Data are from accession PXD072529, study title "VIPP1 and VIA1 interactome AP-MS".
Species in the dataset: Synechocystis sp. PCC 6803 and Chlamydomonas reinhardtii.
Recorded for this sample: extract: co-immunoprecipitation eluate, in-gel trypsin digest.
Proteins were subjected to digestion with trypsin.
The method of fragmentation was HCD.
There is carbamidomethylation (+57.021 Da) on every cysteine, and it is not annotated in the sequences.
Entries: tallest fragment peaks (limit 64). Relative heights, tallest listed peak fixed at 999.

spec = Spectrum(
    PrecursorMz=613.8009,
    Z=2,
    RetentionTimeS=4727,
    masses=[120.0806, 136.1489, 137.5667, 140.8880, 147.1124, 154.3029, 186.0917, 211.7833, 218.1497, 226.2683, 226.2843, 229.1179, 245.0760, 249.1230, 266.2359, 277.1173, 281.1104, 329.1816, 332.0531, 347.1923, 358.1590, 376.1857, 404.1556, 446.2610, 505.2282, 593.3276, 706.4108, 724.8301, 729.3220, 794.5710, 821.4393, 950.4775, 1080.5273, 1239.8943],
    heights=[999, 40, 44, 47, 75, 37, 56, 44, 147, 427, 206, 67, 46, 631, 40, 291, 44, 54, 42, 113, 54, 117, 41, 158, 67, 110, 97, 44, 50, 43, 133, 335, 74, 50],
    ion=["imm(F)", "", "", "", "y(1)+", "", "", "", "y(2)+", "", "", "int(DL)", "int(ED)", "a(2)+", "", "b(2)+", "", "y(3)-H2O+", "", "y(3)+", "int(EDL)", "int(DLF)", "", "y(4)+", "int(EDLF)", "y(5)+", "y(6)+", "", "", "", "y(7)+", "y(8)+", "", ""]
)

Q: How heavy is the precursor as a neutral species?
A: Computed: 1225.587 Da. Method: (m/z − 1.00728) × 2.

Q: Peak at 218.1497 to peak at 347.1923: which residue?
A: A gap of 129.0426 fits glutamate (E), residue mass 129.0426.

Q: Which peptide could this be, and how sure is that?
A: FEEDLFVEAK (confidence 0.99)

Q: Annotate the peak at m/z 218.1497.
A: The annotation at m/z 218.1497 is y(2)+, which stands for the last 2 residues (AK), charge 1+.

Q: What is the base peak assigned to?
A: Identity of m/z 120.0806: imm(F) - the immonium ion of phenylalanine.

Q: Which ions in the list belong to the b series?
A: b2.